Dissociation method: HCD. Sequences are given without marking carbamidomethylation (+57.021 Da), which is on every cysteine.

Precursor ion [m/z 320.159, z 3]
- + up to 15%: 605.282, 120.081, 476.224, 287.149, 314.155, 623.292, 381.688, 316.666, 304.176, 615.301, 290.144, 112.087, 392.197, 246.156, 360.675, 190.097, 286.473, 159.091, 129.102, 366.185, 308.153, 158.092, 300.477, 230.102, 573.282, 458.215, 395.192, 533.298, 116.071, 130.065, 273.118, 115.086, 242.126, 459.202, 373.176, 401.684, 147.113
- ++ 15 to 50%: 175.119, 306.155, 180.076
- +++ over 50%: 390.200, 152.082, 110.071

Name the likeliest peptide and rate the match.
#1 [Acetyl]-HFRWDR - 99%

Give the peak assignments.
H immonium	110.071
R-NH3 immonium	112.087
F immonium	120.081
a1	152.082
y1-NH3	158.092
W immonium	159.091
y1	175.119
b1	180.076
y3-NH3++	230.102
b3++	242.126
y2-NH3	273.118
y2	290.144
FR internal	304.176
y4-NH3++	308.153
precursor-H2O+++	314.155
y4++	316.666
y5-NH3++	381.688
y5++	390.200
y3-H2O	458.215
y3-NH3	459.202
y3	476.224
FRWD internal	605.282
y4-NH3	615.301

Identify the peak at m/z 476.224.
At m/z 476.224: y3, corresponding to the last 3 residues (WDR), charge 1+.

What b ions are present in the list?
b1 and b3.

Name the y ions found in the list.
y1, y2, y3, y4 and y5.